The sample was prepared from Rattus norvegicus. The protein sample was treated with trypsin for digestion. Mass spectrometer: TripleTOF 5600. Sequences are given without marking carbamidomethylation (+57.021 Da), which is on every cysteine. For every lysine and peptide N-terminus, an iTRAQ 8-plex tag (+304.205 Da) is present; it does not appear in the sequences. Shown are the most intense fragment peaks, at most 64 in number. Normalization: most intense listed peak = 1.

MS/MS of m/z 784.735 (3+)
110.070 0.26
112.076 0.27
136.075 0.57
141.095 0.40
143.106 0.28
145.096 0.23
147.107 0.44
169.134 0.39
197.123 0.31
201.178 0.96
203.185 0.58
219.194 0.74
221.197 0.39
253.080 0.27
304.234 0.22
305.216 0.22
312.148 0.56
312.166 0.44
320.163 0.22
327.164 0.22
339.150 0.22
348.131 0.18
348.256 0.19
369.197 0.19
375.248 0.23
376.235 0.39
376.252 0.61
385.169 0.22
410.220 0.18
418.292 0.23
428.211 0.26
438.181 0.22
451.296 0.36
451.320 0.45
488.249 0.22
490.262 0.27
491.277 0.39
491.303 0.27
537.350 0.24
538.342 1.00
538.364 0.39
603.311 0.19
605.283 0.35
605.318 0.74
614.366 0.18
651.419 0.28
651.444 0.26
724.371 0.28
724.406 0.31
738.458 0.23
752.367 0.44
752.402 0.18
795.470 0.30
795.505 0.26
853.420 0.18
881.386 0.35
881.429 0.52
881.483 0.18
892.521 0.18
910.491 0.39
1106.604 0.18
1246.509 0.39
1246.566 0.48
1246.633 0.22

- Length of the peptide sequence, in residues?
  Length: 16 residues.

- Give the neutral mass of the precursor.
  2351.183 Da, from (m/z − 1.00728) × 3.

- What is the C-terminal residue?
  Lysine, symbol K.

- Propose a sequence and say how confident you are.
  ADNFEYSDPVDGSISK, confident, 99%

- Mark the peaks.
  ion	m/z
y1	451.320
y2	538.342
y3	651.444
y4	738.458
b1	376.252
b2	491.277
b3	605.318
b4	752.402
b5	881.429
b8	1246.566
y6-H2O	892.521
a1	348.256
Imm-Y	136.075
tag ion	305.216